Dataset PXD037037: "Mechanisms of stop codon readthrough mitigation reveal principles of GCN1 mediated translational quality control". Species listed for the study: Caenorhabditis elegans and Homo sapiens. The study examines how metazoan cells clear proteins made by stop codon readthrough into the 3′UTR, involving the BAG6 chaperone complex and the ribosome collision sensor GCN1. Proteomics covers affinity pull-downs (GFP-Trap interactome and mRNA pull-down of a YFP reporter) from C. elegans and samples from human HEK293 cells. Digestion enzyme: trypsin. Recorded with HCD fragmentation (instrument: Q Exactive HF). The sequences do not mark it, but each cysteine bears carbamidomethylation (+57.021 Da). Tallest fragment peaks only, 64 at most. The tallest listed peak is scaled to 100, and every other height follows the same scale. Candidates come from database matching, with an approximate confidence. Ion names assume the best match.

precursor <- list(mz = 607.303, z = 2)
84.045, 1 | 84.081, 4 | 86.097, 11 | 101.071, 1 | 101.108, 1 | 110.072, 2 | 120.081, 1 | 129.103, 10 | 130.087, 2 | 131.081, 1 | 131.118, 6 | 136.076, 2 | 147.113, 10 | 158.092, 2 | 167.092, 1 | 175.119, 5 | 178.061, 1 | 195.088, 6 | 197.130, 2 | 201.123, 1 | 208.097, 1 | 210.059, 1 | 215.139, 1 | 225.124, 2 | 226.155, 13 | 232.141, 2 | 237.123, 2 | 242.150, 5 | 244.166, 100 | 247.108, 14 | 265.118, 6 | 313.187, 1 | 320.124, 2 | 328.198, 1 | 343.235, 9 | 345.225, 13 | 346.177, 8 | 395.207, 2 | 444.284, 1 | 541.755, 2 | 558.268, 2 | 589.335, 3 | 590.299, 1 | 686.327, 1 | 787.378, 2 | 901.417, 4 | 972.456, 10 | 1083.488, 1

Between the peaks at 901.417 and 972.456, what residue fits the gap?
The observed gap, 71.039, agrees with the residue mass of alanine (A), 71.037.

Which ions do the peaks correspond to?
175.119,y1 +R
232.141,y2 +G
395.207,y3 +Y
558.268,y4 +Y
686.327,y5 +Q
787.378,y6 +T
901.417,y7 +N
972.456,y8 +A
242.150,b2 +LQ
313.187,b3 +A
158.092,y1-NH3
1083.488,y9-NH3
541.755,y9-H2O++
225.124,b2-NH3
84.045,imm. Q-NH3
86.097,imm. L/I
101.071,imm. Q
136.076,imm. Y

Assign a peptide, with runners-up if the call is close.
{"LQANTQYYGR": "99%"}